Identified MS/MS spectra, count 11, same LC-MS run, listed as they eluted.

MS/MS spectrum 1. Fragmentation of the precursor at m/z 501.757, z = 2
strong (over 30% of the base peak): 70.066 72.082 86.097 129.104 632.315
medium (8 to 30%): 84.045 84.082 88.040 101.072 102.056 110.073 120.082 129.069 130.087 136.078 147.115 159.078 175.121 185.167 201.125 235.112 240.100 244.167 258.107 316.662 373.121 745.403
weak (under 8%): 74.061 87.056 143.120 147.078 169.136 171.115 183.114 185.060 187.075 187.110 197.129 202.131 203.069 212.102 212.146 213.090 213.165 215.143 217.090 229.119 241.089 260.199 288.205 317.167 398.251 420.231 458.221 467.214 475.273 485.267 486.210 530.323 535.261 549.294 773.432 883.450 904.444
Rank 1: EQLPDC(cam)LK
Confidence: 0.99
Close rivals: none found
What each peak is: 70.07 [immonium P], 84.05 [immonium E-H2O], 84.08 [immonium K-NH3], 86.10 [immonium L/I], 88.04 [immonium D], 101.07 [immonium Q], 102.06 [a(1)], 129.10 [y(1)-H2O], 130.09 [y(1)-NH3], 147.12 [y(1)], 213.09 [int PD], 240.10 [b(2)-H2O], 241.09 [b(2)-NH3], 258.11 [b(2)], 260.20 [y(2)], 316.66 [y(5)++], 373.12 [int PDC(cam)], 420.23 [y(3)], 486.21 [int LPDC(cam)], 535.26 [y(4)], 632.32 [y(5)], 745.40 [y(6)]

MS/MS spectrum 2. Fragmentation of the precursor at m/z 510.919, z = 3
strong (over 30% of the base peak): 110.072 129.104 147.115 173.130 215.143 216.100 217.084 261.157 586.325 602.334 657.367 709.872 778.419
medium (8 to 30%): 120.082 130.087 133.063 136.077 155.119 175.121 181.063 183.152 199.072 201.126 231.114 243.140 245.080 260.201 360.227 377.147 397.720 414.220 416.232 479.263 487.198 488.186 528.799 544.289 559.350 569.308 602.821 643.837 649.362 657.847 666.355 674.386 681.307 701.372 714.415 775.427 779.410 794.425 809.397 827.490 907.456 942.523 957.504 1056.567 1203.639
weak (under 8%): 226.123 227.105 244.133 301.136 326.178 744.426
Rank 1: DEDTIYHLQPSGR
Confidence: 0.99
Close rivals: none found
What each peak is: 110.07 [immonium H], 136.08 [immonium Y], 175.12 [y(1)], 217.08 [a(2)], 245.08 [b(2)], 397.72 [y(7)++], 414.22 [int IYH], 416.23 [y(4)], 479.26 [y(8)++], 544.29 [y(5)], 586.33 [y(10)++], 643.84 [y(11)++], 657.37 [y(6)], 794.43 [y(7)], 957.50 [y(8)]

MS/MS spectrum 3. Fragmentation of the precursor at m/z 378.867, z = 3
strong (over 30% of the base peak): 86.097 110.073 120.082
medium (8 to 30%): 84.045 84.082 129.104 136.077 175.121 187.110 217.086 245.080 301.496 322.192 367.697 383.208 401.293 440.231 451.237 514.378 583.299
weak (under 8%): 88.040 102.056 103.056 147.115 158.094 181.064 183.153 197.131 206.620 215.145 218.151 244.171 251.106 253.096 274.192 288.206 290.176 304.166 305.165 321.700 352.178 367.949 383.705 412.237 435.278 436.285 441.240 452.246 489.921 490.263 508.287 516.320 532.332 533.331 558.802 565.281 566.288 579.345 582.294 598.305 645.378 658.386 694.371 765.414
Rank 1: DRPAPFFER
Confidence: 0.99
Close rivals: none found
What each peak is: 84.05 [immonium E-H2O], 88.04 [a(1)], 102.06 [immonium E], 120.08 [immonium F], 158.09 [y(1)-NH3], 175.12 [y(1)], 304.17 [y(2)], 383.71 [y(6)++], 412.24 [a(4)], 440.23 [b(4)], 451.24 [y(3)], 598.31 [y(4)]

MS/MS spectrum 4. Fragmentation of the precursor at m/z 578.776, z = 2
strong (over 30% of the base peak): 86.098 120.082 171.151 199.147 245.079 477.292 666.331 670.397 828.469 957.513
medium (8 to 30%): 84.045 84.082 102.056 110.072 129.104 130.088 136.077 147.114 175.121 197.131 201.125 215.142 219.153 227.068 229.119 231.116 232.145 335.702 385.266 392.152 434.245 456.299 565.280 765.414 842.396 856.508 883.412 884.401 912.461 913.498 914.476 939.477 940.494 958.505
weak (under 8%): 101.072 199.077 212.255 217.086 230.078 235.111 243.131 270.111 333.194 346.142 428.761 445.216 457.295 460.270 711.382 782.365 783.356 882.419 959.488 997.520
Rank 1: EDFVTMTASR
Confidence: 0.99
Close rivals: none found
What each peak is: 84.05 [immonium E-H2O], 102.06 [a(1)], 120.08 [immonium F], 175.12 [y(1)], 217.09 [a(2)], 227.07 [b(2)-H2O], 245.08 [b(2)], 333.19 [y(3)], 392.15 [b(3)], 434.25 [y(4)], 565.28 [y(5)], 666.33 [y(6)], 765.41 [y(7)], 912.46 [y(8)]

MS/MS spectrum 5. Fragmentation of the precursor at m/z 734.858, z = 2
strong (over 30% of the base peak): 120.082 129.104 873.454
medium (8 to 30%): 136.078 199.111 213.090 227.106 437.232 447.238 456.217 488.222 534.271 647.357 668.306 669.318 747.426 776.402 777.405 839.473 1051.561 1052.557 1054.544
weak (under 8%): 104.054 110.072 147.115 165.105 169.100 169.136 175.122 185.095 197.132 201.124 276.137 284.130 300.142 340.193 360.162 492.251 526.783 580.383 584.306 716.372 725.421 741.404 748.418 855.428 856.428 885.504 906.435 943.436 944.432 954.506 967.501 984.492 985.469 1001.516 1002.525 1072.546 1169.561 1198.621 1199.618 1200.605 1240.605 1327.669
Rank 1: MPADSGYPAYLGAR
Confidence: 0.90
Close rivals: none found
What each peak is: 104.05 [immonium M], 136.08 [immonium Y], 175.12 [y(1)], 300.14 [b(3)], 447.24 [y(8)-NH3++], 669.32 [y(13)++], 747.43 [y(7)], 967.50 [y(9)], 1054.54 [y(10)], 1169.56 [y(11)], 1240.61 [y(12)]

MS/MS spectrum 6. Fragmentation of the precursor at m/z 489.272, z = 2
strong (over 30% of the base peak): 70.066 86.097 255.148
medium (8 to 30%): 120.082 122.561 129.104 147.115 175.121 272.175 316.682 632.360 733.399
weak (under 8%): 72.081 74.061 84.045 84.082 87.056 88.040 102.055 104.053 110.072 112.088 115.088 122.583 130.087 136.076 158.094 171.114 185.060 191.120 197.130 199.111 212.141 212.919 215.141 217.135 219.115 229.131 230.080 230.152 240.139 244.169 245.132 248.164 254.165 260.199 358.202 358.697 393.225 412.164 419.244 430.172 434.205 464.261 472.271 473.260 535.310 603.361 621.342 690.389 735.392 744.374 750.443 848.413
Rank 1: FPTPAAAFR
Confidence: 0.95
Close rivals: none found
What each peak is: 70.07 [immonium P], 74.06 [immonium T], 112.09 [immonium R-NH3], 120.08 [immonium F], 158.09 [y(1)-NH3], 175.12 [y(1)], 217.14 [a(2)], 245.13 [b(2)], 316.68 [y(6)++], 358.20 [y(7)-H2O++], 358.70 [y(7)-NH3++], 393.23 [y(3)], 464.26 [y(4)], 535.31 [y(5)], 632.36 [y(6)], 733.40 [y(7)]

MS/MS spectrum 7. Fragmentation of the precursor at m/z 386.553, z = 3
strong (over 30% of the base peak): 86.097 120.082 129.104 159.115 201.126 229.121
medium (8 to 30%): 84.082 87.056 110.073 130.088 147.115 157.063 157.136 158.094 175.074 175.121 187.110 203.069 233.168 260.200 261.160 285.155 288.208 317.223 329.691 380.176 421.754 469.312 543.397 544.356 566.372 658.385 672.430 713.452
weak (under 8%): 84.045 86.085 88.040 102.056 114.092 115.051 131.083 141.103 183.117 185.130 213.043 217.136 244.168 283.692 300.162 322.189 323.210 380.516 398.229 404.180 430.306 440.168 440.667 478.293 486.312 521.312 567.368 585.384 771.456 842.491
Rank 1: SDLALHFLNK
Confidence: 0.95
Close rivals: none found
What each peak is: 84.08 [immonium K-NH3], 86.10 [immonium L/I], 87.06 [immonium N], 88.04 [immonium D], 110.07 [immonium H], 120.08 [immonium F], 129.10 [y(1)-H2O], 130.09 [y(1)-NH3], 131.08 [y(2)++], 147.12 [y(1)], 175.07 [a(2)], 203.07 [b(2)], 261.16 [y(2)], 322.19 [int ALH], 329.69 [y(5)++], 421.75 [y(7)++], 478.29 [y(8)++], 521.31 [y(4)], 658.39 [y(5)], 771.46 [y(6)], 842.49 [y(7)]

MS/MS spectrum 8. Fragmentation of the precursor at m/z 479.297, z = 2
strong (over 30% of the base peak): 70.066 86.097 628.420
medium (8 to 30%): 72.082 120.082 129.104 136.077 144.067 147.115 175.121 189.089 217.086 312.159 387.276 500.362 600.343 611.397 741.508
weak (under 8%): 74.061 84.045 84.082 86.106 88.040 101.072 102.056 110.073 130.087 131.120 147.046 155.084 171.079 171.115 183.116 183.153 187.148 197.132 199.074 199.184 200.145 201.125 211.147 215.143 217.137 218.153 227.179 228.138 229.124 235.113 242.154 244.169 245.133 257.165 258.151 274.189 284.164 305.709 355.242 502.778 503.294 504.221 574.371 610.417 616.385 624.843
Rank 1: DTIQLLVR
Confidence: 0.99
Close rivals: none found
What each peak is: 72.08 [immonium V], 74.06 [immonium T], 84.05 [immonium Q-NH3], 86.10 [immonium L/I], 88.04 [a(1)], 101.07 [immonium Q], 175.12 [y(1)], 187.15 [int TI-CO], 189.09 [a(2)], 197.13 [int TI-H2O], 199.07 [b(2)-H2O], 199.18 [int LL-CO], 215.14 [int TI], 217.09 [b(2)], 227.18 [int LL], 242.15 [int IQ], 257.17 [y(2)-NH3], 274.19 [y(2)], 312.16 [b(3)-H2O], 387.28 [y(3)], 500.36 [y(4)], 611.40 [y(5)-NH3], 628.42 [y(5)], 741.51 [y(6)]

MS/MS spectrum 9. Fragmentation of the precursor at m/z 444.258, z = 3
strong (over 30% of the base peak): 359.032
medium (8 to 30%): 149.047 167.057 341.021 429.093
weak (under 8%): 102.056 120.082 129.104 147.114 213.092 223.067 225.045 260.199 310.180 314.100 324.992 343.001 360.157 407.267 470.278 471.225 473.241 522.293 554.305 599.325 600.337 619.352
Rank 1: KPPFELPDFIK
Confidence: 0.90
Close rivals: none found
What each peak is: 102.06 [immonium E], 120.08 [immonium F], 129.10 [y(1)-H2O], 147.11 [y(1)], 260.20 [y(2)], 310.18 [y(5)++], 407.27 [y(3)], 470.28 [b(4)], 522.29 [y(4)], 599.33 [b(5)], 619.35 [y(5)]

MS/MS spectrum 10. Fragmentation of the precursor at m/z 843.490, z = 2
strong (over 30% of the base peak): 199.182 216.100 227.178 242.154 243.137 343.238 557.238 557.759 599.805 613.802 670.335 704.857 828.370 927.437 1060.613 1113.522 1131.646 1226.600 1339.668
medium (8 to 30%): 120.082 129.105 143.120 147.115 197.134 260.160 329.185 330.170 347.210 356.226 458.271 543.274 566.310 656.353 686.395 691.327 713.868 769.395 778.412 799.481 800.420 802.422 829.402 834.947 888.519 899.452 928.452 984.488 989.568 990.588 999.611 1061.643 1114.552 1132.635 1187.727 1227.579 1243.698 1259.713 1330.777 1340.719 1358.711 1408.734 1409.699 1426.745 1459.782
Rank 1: LLEAQAATGFLLDPVK
Confidence: 0.99
Close rivals: none found
What each peak is: 120.08 [immonium F], 129.11 [y(1)-H2O], 147.12 [y(1)], 199.18 [a(2)], 227.18 [b(2)], 343.24 [y(3)], 356.23 [b(3)], 458.27 [y(4)], 778.41 [y(15)-NH3++], 834.95 [precursor-NH3++], 888.52 [y(8)], 989.57 [y(9)], 1060.61 [y(10)], 1131.65 [y(11)], 1259.71 [y(12)], 1459.78 [y(14)]

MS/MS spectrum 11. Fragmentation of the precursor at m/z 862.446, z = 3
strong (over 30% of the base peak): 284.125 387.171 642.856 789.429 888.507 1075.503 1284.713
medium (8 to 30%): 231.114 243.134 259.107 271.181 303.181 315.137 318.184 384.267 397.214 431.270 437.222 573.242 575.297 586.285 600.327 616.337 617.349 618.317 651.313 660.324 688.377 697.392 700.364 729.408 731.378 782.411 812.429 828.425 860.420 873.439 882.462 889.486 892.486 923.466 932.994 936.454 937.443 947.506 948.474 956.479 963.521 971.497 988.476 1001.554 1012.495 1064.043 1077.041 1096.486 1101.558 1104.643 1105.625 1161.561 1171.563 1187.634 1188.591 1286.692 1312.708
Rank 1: PSSLLGAAMPASTSAAALQEALEN(deam)AGR
Confidence: 0.85
Close rivals: none of these 0.15
What each peak is: 303.18 [y(3)], 660.32 [y(6)], 697.39 [b(8)], 731.38 [y(7)], 828.43 [b(9)], 860.42 [y(8)], 936.45 [y(19)-NH3++], 988.48 [y(9)], 1101.56 [y(10)]

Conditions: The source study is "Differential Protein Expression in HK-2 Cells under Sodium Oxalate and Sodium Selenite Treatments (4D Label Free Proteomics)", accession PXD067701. Organism(s): Homo sapiens. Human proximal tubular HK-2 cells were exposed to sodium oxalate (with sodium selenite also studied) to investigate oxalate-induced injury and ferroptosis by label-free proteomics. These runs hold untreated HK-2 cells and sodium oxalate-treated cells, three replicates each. Sample conditions: strain: HK-2; material: cells; treatment: sodium oxalate. The protein sample was treated with trypsin for digestion. Instrument: Q Exactive (fragmentation by HCD).